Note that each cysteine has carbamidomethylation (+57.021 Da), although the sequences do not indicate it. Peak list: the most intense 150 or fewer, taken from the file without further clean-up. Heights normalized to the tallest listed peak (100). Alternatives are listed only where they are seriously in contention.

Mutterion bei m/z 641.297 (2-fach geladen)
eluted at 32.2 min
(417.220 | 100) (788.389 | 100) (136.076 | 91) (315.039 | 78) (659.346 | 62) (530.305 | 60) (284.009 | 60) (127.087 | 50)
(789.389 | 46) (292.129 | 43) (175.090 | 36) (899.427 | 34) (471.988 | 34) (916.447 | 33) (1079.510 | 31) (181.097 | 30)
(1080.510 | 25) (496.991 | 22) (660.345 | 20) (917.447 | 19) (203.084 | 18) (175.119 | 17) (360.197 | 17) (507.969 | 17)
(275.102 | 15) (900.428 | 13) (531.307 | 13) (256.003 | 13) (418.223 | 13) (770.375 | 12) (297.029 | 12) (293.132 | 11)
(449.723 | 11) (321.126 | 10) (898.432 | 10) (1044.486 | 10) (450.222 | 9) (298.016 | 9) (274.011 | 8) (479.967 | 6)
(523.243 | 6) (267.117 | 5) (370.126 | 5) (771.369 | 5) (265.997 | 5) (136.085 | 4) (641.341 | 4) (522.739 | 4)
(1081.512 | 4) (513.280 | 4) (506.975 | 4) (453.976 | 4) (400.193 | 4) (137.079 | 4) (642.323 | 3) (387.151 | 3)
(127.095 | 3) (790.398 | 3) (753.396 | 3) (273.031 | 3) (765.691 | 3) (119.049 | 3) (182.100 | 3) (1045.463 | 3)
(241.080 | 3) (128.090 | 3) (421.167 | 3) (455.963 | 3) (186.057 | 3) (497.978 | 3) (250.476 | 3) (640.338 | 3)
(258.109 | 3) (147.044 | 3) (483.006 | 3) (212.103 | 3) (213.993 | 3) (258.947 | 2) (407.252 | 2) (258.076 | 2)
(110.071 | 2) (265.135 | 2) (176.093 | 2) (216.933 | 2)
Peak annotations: [(175.119, "y1 +R"), (360.197, "y3 +GQ"), (417.220, "y4 +G"), (530.305, "y5 +L"), (659.346, "y6 +E"), (788.389, "y7 +E"), (916.447, "y8 +Q"), (1079.510, "y9 +Y"), (203.084, "b2 +AM"), (400.193, "y4-NH3"), (513.280, "y5-NH3"), (770.375, "y7-H2O"), (771.369, "y7-NH3"), (898.432, "y8-H2O"), (899.427, "y8-NH3"), (449.723, "y8-H2O 2+"), (175.090, "a2"), (258.109, "int(QE)"), (292.129, "int(YQ)"), (387.151, "int(QEE)"), (136.076, "imm. Y"), (137.079, "imm. Y 13C"), (176.093, "a2 13C"), (293.132, "int(YQ) 13C"), (418.223, "y4 13C"), (450.222, "y8-H2O 2+ 13C"), (531.307, "y5 13C"), (660.345, "y6 13C"), (789.389, "y7 13C"), (790.398, "y7 13C2"), (900.428, "y8-NH3 13C"), (917.447, "y8 13C"), (1080.510, "y9 13C"), (1081.512, "y9 13C2")]
Call: AMYQEELGGQR
Match confidence: confident, 99%
Mods: none
Chemical formula: C53H84N16O19S
Monoisotopic mass: 1280.5819 Da
Explained intensity: 64%
Cleavages seen: 8 of 10
Protein match: RUN and FYVE domain-containing protein 4 (RUFY4, Q6ZNE9)
Position in protein: 476-486
Measured neutral mass: 1280.579 Da
Order not shown by the fragments: A1-M2, G9-Q10

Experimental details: Organism(s): Homo sapiens. Fragmentation was done with HCD.